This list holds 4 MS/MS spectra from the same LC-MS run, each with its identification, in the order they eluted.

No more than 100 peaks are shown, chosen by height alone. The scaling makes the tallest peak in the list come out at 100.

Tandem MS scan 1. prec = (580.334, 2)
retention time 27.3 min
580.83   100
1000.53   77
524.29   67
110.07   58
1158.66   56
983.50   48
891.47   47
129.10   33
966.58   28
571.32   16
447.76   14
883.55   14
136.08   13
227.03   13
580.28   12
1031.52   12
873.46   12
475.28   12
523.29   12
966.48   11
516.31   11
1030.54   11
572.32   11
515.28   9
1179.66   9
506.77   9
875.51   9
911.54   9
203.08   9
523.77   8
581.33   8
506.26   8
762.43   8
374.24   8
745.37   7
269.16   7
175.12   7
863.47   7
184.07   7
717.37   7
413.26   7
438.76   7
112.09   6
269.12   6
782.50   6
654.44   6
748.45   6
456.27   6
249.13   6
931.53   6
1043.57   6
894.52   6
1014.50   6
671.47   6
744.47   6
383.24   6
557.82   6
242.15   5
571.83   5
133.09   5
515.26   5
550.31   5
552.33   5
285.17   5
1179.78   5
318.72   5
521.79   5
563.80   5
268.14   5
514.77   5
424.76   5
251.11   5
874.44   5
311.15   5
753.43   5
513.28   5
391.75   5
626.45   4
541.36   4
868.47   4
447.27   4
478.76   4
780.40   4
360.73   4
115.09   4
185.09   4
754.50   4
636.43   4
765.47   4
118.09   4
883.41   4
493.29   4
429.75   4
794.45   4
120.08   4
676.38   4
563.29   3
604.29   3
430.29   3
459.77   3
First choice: QRKKLQEMV
Estimated confidence: 90%
Theoretical neutral mass: 1158.6543 Da | Explained intensity: 14% | Protein: Deubiquitinating protein VCPIP1 (VCPIP1, Q96JH7) | Species: Homo sapiens
Peak annotations:
mz,ion
112.09,immonium R-NH3
118.09,y1
249.13,y2
268.14,b2-NH3
285.17,b2
318.72,b5-H2O++
383.24,b6-NH3++
391.75,b6++
413.26,b3
447.27,b7-H2O++
447.76,b7-NH3++
456.27,b7++
513.28,b8-NH3++
516.31,y8++
521.79,b8++
541.36,b4
626.45,a5
636.43,b5-H2O
654.44,b5
754.50,a6
765.47,b6-NH3
782.50,b6
883.55,a7
894.52,b7-NH3
911.54,b7

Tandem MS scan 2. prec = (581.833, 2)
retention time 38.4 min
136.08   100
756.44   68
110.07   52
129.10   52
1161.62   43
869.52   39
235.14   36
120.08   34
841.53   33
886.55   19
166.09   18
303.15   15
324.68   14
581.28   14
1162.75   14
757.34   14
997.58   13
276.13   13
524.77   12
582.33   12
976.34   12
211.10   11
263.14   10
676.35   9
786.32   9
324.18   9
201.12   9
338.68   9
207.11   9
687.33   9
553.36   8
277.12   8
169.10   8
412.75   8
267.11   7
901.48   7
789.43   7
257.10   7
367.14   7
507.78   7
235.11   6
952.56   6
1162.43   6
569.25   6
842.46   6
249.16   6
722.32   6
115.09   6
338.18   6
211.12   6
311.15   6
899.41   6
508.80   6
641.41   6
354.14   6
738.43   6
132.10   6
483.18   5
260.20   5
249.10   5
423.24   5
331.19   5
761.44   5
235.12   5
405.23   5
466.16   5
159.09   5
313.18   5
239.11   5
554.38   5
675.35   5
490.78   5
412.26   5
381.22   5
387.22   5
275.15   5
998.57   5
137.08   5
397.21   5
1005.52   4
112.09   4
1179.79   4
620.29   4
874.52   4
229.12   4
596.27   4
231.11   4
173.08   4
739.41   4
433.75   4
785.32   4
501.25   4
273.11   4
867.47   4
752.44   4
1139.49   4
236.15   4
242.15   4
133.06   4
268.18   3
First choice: KRKVEDLQF
Estimated confidence: 99%
Theoretical neutral mass: 1161.6506 Da | Explained intensity: 24% | Protein: CAP-Gly domain-containing linker protein 1 (CLIP1, P30622) | Species: Homo sapiens
Peak annotations:
mz,ion
112.09,immonium R-NH3
120.08,immonium F
166.09,y1
268.18,b2-NH3
276.13,y2-H2O
277.12,y2-NH3
490.78,b8-NH3++
641.41,b5
738.43,b6-H2O
739.41,b6-NH3
756.44,b6
841.53,a7
869.52,b7
997.58,b8

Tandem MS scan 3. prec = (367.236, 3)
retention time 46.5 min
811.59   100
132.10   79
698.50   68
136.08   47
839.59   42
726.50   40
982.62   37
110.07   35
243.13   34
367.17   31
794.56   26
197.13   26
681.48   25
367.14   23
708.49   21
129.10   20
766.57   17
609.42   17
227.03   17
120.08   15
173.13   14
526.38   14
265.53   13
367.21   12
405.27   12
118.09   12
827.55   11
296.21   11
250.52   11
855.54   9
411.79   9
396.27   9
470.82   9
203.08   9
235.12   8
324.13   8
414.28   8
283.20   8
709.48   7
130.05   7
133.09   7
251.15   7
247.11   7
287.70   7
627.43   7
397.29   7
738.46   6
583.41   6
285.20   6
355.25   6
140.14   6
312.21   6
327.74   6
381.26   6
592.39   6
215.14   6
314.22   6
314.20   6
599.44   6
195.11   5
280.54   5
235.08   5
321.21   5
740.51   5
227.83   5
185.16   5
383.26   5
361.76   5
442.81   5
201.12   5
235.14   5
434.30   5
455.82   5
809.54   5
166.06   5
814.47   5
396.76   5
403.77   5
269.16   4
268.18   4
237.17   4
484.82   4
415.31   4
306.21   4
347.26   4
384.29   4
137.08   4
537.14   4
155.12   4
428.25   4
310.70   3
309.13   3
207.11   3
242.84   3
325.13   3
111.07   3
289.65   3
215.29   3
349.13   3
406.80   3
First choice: KRIRSILDV
Estimated confidence: 90%
Theoretical neutral mass: 1098.6873 Da | Explained intensity: 7% | Protein: Tumor necrosis factor alpha-induced protein 2 (TNFAIP2, Q03169) | Species: Homo sapiens
Peak annotations:
mz,ion
118.09,y1
268.18,b2-NH3
285.20,b2
312.21,b5-H2O++
321.21,b5++
381.26,b3-NH3
434.30,b7++
982.62,b8

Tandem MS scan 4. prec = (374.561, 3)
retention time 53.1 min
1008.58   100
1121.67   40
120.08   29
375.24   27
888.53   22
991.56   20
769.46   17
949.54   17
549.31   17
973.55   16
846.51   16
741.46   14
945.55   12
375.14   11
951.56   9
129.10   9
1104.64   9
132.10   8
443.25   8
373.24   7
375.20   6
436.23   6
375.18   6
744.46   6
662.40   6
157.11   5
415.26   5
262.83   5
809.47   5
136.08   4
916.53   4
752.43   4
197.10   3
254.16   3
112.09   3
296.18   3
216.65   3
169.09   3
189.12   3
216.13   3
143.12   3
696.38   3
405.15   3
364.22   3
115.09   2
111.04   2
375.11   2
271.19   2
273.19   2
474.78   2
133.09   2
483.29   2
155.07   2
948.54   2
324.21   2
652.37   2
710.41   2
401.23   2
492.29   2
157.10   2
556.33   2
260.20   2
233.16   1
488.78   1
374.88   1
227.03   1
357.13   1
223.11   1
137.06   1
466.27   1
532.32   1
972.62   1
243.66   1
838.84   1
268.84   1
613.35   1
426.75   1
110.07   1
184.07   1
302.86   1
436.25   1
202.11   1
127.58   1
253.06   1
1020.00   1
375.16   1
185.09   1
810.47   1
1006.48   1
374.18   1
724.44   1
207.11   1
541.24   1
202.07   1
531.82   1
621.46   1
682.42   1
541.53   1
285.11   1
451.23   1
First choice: RRFLGRFGL
Estimated confidence: 99%
Theoretical neutral mass: 1120.6618 Da | Explained intensity: 30% | Protein: tRNA (uracil-5-)-methyltransferase homolog A (TRMT2A, Q8IZ69) | Species: Homo sapiens
Peak annotations:
mz,ion
112.09,immonium R-NH3
120.08,immonium F
132.10,y1
157.11,b2++
189.12,y2
296.18,b2-NH3
443.25,b3-NH3
474.78,y8-NH3++
483.29,y8++
492.29,y4
549.31,y5
556.33,b4-NH3
613.35,b5-NH3
662.40,y6
769.46,b6-NH3
809.47,y7
810.47,y7 isotope
916.53,b7-NH3
948.54,y8-NH3
973.55,b8-NH3
1121.67,precursor

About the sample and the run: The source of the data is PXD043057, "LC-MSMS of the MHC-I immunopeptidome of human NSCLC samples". Sample from Homo sapiens. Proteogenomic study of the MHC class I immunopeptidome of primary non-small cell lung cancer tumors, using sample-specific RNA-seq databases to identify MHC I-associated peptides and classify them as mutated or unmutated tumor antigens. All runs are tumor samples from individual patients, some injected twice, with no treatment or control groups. Which protease was used? None; the peptides were measured undigested. The data come from orbitrap.